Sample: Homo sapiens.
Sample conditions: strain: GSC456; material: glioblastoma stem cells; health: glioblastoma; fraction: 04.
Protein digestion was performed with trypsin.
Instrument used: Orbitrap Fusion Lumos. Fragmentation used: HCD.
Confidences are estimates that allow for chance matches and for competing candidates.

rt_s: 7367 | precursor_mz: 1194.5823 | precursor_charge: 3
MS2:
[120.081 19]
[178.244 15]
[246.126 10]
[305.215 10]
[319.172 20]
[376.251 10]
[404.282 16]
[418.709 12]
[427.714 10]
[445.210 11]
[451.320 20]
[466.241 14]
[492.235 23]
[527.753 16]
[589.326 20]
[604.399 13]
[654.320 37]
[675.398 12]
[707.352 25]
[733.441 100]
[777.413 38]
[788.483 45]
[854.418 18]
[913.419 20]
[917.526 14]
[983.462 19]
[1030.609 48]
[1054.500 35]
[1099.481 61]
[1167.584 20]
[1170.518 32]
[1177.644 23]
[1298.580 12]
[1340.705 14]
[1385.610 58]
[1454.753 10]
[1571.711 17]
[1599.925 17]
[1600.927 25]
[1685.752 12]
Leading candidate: [TMTpro]-VSLEPSIM[Oxidation]YNVTELNSVSQAGEC[Carbamidomethyl]VSTFGSR
Reliability: 99%
Molecular formula: C146[13C]7H246N38[15N]2O54S2
Mass error: -2.8 ppm
Intensity explained: 59%
Cleavages seen: 18 of 29
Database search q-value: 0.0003
From protein: Trafficking protein particle complex subunit 13 (TRAPPC13, A5PLN9)
Position in protein: 211-240
Observed mass: 3580.725 Da
Residues whose order the peaks leave open: S2-L3, P5-S6, V11-L14, S16-V17, G21-E22, C23-V24, S25-T26, G28-R30
What each peak is: {"y3+": 319.172, "y4+": 466.241, "y6+": 654.320, "y8+": 913.419, "y10+": 1099.481, "y11+": 1170.518, "y12+": 1298.580, "y13+": 1385.610, "y15+": 1571.711, "y16+": 1685.752, "b1+": 404.282, "b3+": 604.399, "b4+": 733.441, "b6+": 917.526, "b7+": 1030.609, "b8+": 1177.644, "b9+": 1340.705, "b10+": 1454.753, "internal PSIM[Oxidation]": 445.210, "immonium F": 120.081, "cleaved tag": 305.215}